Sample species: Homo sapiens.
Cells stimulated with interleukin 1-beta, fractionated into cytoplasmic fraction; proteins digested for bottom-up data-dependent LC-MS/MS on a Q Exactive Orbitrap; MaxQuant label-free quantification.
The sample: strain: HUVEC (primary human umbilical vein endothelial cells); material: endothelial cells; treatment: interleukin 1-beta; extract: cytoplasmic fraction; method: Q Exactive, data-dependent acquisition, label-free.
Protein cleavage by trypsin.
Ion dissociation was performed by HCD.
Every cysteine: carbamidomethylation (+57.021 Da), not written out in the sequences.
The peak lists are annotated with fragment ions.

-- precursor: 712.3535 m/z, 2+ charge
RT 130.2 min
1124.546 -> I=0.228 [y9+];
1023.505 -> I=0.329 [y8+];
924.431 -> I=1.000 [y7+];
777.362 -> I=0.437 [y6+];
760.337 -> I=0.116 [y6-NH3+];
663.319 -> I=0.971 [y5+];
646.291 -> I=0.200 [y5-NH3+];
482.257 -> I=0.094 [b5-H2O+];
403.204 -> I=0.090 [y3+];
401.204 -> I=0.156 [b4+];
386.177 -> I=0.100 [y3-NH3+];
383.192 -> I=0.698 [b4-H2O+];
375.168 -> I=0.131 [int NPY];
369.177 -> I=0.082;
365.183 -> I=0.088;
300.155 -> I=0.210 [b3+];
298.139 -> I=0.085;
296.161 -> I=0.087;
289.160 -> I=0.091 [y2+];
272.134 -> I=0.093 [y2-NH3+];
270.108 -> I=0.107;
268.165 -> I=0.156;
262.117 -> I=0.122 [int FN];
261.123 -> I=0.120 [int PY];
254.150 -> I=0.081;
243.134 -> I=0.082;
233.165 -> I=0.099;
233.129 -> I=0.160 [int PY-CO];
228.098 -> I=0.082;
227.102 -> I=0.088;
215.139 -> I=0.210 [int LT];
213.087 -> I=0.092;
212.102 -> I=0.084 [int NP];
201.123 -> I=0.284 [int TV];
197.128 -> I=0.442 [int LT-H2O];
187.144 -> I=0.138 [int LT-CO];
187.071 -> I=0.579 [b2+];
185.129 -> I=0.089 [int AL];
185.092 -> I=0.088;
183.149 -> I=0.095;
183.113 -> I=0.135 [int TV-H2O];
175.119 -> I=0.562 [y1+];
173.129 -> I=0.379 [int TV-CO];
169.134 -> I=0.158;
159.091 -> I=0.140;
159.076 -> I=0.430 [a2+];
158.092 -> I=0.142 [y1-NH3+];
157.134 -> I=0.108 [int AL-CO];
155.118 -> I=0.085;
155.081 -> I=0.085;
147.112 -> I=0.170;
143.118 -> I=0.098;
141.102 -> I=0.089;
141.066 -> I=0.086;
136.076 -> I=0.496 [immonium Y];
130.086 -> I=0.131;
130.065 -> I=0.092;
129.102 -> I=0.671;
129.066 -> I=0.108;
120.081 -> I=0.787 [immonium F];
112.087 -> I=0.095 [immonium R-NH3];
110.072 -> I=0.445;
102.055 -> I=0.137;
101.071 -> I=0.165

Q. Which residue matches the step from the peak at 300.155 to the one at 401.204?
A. Difference 101.049, in line with threonine (T) (residue mass 101.048).

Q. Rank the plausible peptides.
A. DALTVFNPYNNR 99%